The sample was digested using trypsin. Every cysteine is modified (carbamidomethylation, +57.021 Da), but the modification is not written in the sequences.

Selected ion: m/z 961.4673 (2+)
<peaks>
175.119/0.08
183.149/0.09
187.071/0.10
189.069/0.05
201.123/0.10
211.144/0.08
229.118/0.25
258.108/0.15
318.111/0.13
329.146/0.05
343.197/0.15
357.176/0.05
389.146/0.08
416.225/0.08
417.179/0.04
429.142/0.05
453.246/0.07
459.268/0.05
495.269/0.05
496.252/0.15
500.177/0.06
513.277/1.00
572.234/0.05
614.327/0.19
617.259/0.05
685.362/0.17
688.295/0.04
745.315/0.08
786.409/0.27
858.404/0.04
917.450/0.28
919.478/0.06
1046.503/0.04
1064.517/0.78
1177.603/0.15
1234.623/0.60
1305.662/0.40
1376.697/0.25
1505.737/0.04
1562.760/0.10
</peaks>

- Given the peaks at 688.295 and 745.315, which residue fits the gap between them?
  The spacing comes out at 57.020. That corresponds to glycine (G), residue mass 57.021.

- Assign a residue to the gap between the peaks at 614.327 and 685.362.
  A residue mass of 71.037, that of alanine (A), matches the observed gap of 71.035.

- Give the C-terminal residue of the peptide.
  Arginine, symbol R.

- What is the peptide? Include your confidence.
  VEMGEAAGIFMTATPPGSR
Reliability: 90%

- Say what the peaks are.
  513.28 [y5], 1064.52 [y10], 1234.62 [y12], 1305.66 [y13], 917.45 [y9], 786.41 [y8], 1376.70 [y14], 229.12 [b2], 614.33 [y6], 685.36 [y7], 496.25 [y5-NH3], 258.11 [GEA internal], 1177.60 [y11], 318.11 [EMG internal], 201.12 [a2], 187.07 [GE internal], 1562.76 [y16], 389.15 [MGEA internal], 416.23 [y4], 745.32 [b8], 175.12 [y1], 617.26 [b6], 189.07 [MG internal], 329.15 [GEAA internal], 495.27 [y5-H2O], 1046.50 [y10-H2O], 688.30 [b7], 1505.74 [y15], 417.18 [b4], 858.40 [b9]

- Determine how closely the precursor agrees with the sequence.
  The expected m/z is 961.4610, making the error +6.6 ppm.

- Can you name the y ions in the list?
  y1, y4, y5, y6, y7, y8, y9, y10, y11, y12, y13, y14, y15 and y16.

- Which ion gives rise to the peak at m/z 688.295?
  The signal at m/z 688.295 is annotated b7: the first 7 residues (VEMGEAA), charge 1+.